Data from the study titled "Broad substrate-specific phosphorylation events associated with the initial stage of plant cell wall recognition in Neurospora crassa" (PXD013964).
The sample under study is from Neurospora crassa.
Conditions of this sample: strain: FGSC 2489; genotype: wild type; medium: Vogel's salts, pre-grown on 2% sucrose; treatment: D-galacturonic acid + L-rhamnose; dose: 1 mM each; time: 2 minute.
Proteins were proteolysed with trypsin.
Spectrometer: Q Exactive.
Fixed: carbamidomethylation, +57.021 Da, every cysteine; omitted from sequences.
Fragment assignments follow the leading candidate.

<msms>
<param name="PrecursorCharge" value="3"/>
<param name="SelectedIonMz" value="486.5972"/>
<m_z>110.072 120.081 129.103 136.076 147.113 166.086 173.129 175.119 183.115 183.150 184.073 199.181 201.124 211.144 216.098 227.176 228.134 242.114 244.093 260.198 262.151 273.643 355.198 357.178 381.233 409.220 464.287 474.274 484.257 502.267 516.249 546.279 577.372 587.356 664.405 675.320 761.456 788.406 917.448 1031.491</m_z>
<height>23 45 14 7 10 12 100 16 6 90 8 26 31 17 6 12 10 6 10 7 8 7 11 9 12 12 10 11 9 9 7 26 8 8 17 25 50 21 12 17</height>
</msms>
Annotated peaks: 175.119: y1, 262.151: y2, 409.220: y3, 546.279: y4, 273.643: y4++, 675.320: y5, 788.406: y6, 917.448: y7, 1031.491: y8, 516.249: y8++, 201.124: b2, 183.115: b2-H2O, 173.129: a2, 199.181: int(LI-CO), 216.098: int(NE-CO), 227.176: int(LI), 228.134: int(LN), 244.093: int(NE), 357.178: int(LNE), 110.072: imm. H, 120.081: imm. F
Proposed sequence: SLILNELEHFSR (99%)
Modifications: none | Calculated mass: 1456.7674 Da | Cleavages seen: 9 of 11 | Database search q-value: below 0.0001 | Observed mass: 1456.770 Da